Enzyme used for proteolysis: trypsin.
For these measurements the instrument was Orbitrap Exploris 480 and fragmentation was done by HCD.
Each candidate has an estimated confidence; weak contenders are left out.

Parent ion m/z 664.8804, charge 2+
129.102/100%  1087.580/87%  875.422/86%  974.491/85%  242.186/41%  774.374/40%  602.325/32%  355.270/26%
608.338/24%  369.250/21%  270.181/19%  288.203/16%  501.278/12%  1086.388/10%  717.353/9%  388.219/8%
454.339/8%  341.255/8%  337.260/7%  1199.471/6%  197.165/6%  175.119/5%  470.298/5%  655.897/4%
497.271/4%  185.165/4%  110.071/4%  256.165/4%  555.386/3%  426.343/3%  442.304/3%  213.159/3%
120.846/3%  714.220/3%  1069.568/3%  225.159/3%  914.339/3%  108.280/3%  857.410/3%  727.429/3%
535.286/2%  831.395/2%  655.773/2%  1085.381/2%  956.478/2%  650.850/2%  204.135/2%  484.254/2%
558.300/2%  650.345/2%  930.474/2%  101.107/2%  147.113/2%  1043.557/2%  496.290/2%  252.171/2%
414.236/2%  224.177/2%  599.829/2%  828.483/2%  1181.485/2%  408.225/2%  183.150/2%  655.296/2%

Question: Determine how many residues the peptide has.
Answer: The peptide is 13 residues long.

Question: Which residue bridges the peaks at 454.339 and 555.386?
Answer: The spacing comes out at 101.047. That corresponds to threonine (T), residue mass 101.048.

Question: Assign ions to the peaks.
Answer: Imm-K 101.107, y1 175.119, internal IV-CO 185.165, internal IV 213.159, b2-H2O 224.177, b2-NH3 225.159, b2 242.186, b3-H2O 337.260, internal KIV 341.255, b3 355.270, a4 426.343, internal KIVT 442.304, b4 454.339, y5-NH3 484.254, y5 501.278, y11-H2O 2+ 535.286, b5 555.386, y12-NH3 2+ 599.829, y6 602.325, y12 2+ 608.338, y7 717.353, b7 727.429, y8 774.374, b8 828.483, y9-H2O 857.410, y9 875.422, y10-H2O 956.478, y10 974.491, y11-H2O 1069.568, y11 1087.580

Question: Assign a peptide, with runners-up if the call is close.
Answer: IKIVTGDTPGTAR, probability 99%

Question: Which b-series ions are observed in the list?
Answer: b2, b3, b4, b5, b7 and b8.

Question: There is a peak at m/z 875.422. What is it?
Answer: m/z 875.422, ion y9, the last 9 residues (TGDTPGTAR), charge 1+.

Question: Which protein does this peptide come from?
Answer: P-type Ca(2+) transporter (Amuc_0218, B2UMB2), residues 551 to 563.